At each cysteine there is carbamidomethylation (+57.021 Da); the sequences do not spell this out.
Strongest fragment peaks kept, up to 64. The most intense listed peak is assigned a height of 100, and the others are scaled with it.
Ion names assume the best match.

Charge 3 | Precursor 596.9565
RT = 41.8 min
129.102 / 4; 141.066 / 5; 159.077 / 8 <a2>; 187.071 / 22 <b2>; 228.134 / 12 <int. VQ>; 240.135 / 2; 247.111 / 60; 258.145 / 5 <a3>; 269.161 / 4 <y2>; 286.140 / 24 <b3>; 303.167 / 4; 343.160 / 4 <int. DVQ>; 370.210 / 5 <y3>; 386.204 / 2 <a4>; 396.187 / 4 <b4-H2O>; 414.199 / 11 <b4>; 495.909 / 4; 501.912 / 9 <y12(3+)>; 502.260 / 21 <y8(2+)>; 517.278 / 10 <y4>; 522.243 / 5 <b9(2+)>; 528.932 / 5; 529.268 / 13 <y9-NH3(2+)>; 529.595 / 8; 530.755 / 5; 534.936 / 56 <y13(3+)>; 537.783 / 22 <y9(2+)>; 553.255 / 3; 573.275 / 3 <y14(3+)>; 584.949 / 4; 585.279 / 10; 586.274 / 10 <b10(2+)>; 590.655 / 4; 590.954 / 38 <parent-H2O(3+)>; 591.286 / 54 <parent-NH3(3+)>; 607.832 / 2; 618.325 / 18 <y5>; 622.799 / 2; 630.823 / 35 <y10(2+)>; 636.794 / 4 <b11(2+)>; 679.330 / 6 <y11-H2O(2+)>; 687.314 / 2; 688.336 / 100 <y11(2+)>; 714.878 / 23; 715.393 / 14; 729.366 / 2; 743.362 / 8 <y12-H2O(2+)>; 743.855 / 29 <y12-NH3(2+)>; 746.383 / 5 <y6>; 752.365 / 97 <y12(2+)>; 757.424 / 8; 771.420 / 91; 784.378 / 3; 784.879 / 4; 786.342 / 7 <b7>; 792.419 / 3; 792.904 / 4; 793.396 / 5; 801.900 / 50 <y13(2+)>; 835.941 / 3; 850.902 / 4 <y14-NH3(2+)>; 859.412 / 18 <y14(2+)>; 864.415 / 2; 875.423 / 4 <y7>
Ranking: {"ADVQDWAKEQTFTHL": "99%"}
Mods: none
Formula: C80H117N21O26
Monoisotopic mass: 1787.8479 Da
Precursor error: -0.1 ppm
Explained intensity: 72%
Observed mass: 1787.848 Da

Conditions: The sample: run type: standard. Fragmentation by HCD. These are synthetic peptides, not a digest.